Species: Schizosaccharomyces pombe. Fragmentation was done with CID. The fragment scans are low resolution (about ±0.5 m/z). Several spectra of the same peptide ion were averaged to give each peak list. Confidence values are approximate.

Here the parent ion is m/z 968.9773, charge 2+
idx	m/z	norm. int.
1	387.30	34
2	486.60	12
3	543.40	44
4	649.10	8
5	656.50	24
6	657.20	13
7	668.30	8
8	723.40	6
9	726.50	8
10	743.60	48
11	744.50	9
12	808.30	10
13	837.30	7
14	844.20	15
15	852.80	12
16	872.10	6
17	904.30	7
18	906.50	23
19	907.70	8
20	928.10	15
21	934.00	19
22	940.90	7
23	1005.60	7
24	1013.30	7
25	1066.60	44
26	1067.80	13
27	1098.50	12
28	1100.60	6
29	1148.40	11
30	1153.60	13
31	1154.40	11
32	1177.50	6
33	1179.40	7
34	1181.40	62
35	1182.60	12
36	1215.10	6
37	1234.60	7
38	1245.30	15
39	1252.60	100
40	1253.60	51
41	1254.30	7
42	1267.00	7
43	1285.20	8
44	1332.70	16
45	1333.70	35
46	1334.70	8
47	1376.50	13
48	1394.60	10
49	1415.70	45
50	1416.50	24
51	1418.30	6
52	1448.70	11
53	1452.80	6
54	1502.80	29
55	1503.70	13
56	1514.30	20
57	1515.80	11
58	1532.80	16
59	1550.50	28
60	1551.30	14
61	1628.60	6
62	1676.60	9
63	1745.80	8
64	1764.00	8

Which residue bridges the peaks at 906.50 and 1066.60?
The observed gap, 160.10, agrees with the residue mass of cysteine (C) with carbamidomethylation, 160.03.

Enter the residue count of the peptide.
Length: 17 residues.

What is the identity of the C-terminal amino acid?
The residue is arginine (R).

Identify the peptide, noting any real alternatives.
FSSLSYADC(+57.02)YSLGVIVR - 0.99

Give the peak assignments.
{"y3": 387.30, "y5": 543.40, "y6": 656.50, "b6-17": 668.30, "y7-17": 726.50, "y7": 743.60, "y7 iso1": 744.50, "y14(2+)": 808.30, "y8": 906.50, "b9-18": 1013.30, "y9": 1066.60, "b10-17": 1177.50, "y11-18": 1234.60, "y11": 1252.60, "y11 iso1": 1253.60, "b12": 1394.60, "y12": 1415.70, "y12 iso1": 1416.50, "y13": 1502.80, "y13 iso1": 1503.70, "b16-17": 1745.80}

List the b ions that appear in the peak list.
b12.

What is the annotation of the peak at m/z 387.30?
m/z 387.30: y3, the last 3 residues (IVR), charge 1+.

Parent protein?
UPF0303 protein P4H10.12 (SPBP4H10.12, Q9P7D6), residues 39 to 55.